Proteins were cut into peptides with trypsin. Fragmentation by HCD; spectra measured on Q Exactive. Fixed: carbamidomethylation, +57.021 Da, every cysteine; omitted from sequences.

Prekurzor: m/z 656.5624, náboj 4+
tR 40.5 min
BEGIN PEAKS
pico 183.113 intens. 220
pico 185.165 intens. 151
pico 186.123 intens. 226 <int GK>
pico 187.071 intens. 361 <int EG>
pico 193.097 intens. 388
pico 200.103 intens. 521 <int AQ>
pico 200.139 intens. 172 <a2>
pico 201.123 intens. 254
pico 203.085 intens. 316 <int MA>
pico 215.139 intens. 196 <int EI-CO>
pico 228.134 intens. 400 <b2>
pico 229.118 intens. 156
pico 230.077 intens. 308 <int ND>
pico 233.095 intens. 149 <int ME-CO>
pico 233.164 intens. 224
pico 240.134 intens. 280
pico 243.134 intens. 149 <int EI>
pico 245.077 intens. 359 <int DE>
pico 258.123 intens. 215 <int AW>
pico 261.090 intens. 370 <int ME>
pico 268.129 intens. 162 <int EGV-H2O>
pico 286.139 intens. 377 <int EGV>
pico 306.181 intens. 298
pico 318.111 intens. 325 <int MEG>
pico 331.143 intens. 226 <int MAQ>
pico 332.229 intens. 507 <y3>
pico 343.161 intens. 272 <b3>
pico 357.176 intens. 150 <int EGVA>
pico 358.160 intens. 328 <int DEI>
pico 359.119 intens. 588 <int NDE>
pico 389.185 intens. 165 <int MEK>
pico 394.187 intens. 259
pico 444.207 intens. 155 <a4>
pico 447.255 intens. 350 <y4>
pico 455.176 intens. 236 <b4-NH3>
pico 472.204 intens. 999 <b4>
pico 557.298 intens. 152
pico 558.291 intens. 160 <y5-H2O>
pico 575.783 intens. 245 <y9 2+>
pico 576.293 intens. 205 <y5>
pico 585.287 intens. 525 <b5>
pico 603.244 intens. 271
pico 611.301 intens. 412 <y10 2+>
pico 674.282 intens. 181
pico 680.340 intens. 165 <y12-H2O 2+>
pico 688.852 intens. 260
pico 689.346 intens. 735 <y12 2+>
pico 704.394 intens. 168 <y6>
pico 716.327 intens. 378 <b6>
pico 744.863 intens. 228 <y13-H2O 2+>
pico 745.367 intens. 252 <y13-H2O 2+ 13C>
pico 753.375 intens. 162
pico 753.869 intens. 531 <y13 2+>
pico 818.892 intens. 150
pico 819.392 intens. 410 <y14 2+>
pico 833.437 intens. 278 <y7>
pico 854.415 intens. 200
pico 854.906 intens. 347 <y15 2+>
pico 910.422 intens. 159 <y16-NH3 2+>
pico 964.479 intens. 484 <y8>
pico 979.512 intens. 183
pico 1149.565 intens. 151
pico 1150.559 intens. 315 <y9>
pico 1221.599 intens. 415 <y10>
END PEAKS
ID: INDEIMAQAMEGVAWMEKEN[+0.9840]GKK
Match probability: 99%
Could also be: none found
Chemical formula: C111H179N29O38S3
Monoisotopic mass: 2622.2128 Da
Error: +2.9 ppm
Bond coverage: 17 of 22
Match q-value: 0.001
Neutral mass: 2622.220 Da
Order taken from the database: I1-N2, A7-Q8, G12-V13, G21-K23